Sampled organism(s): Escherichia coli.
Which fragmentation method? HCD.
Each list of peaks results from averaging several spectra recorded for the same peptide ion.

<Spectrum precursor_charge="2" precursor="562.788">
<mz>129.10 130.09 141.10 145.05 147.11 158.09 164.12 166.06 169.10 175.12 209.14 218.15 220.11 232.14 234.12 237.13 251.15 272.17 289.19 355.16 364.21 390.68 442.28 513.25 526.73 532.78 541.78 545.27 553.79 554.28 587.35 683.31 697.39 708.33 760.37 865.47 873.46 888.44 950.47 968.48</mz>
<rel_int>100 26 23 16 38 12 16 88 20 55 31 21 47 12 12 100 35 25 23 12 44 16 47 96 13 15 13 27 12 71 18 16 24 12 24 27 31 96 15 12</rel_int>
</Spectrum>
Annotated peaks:
y1 +K 147.11
y2 +A 218.15
y3 +A 289.19
y6 +GLQ 587.35
y9 +GED 888.44
y10 2+ +H 513.25
b2 +VH 237.13
b7 708.33
y1-H2O 129.10
y1-NH3 130.09
a2 209.14
prec-NH3 2+ 554.28
Peptide: VHGEDGLQAAK (prob. 99%)
Modified residues: none; Theoretical neutral mass: 1123.5622 Da; Matched intensity: 47%; Backbone bonds with an ion: 7 of 10